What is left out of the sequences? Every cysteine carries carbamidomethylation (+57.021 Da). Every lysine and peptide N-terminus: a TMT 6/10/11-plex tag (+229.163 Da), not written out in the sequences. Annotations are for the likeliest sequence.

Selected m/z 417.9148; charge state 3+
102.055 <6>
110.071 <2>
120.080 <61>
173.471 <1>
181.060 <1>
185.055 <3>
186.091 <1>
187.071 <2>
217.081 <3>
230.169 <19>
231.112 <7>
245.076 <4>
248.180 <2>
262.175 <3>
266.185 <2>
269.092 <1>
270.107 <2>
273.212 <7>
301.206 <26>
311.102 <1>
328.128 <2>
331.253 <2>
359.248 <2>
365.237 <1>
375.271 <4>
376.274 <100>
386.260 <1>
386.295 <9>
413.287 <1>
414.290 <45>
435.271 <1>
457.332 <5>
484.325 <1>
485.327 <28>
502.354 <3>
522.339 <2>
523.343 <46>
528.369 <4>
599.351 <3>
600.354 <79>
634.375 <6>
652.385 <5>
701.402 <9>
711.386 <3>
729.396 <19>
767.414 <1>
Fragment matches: y1 at 376.274, y2 at 523.343, y2(2+) at 262.175, y3 at 652.385, y4 at 767.414, b1 at 301.206, b2 at 414.290, b3 at 485.327, b4 at 600.354, b5 at 729.396, y1-17 at 359.248, y3-18 at 634.375, b5-18 at 711.386, a1 at 273.212, a2 at 386.295, a3 at 457.332, a5 at 701.402, int(AD) at 187.071, int(DE-28) at 217.081, int(DE) at 245.076, immonium E at 102.055, immonium F at 120.080, tag ion at 230.169
Best candidate: ALADEFK, confident, 99%
Modified residues: only the fixed ones | Formula: C52[13C]8H96N10[15N]2O16 | Theoretical neutral mass: 1250.7276 Da | Bond coverage: 6 of 6 | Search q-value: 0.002 | From protein: Ras-like protein (CTHT_0039070, G0S3W0) | Location: 138-144 | Residues the ladder does not order: none

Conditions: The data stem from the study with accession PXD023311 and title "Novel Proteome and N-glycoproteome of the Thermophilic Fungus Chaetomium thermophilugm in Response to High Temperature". The sample is from Thermochaetoides thermophila. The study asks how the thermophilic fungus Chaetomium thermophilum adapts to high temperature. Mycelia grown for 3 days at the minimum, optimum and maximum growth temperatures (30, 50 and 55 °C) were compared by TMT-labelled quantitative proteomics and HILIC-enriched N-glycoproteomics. Recorded for this sample: strain: CGMCC 3.17990; material: mycelium; medium: CCM medium; time: 3 days growth; temperature: 30, 50 and 55 °C mixed in one TMT set; fraction: 14. Proteolysis was carried out with trypsin. Fragmentation was carried out by HCD, with Q Exactive Plus as the instrument.